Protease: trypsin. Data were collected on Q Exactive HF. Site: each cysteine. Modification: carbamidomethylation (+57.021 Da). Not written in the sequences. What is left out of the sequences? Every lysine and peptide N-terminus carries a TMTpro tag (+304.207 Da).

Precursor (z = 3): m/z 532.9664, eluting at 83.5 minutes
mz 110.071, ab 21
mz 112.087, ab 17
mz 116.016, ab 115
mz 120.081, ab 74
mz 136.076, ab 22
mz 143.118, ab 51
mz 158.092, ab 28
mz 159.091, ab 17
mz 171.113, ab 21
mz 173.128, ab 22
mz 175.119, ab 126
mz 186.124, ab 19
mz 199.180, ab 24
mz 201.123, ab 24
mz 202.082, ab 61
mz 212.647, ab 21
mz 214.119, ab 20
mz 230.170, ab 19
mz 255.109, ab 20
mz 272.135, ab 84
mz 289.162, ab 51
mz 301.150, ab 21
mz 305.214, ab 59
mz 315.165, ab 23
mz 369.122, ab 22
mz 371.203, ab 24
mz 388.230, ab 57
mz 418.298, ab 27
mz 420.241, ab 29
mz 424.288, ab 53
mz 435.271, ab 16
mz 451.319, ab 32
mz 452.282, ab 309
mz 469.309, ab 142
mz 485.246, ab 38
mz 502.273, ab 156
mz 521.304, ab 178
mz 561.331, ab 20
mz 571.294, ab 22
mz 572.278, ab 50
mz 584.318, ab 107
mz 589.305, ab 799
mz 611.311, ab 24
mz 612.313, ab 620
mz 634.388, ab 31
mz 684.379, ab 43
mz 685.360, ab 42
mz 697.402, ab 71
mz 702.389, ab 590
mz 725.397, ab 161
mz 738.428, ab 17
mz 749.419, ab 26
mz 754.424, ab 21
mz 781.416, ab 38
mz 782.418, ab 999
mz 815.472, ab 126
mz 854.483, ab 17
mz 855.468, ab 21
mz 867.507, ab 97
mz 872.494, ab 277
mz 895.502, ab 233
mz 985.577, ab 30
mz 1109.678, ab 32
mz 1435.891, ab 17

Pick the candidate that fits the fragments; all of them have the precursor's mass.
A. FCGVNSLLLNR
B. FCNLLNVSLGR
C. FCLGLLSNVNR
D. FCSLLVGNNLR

Chosen: C (FCLGLLSNVNR).

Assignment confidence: very strong
Fragment annotation: 782.418 b_4, 589.305 y_5, 612.313 b_2, 702.389 y_6, 452.282 b_1, 872.494 y_8, 895.502 b_5, 725.397 b_3, 502.273 y_4, 815.472 y_7, 175.119 y_1, 584.318 a_2, 867.507 a_5, 272.135 y_2-NH3, 120.081 Imm-F, 697.402 a_3, 202.082 int. SN, 305.214 tag ion, 388.230 y_3, 424.288 a_1, 289.162 y_2, 143.118 int. LG-CO, 572.278 y_5-NH3, 684.379 y_6-H2O, 685.360 y_6-NH3, 485.246 y_4-NH3, 985.577 y_9, 158.092 y_1-NH3, 201.123 int. LS, 371.203 y_3-NH3, 315.165 int. LSN, 173.128 int. LS-CO, 571.294 y_5-H2O, 855.468 y_8-NH3, 754.424 a_4, 301.150 int. SNV, 171.113 int. LG, 214.119 int. NV, 186.124 int. NV-CO, 112.087 Imm-R-NH3, 854.483 y_8-H2O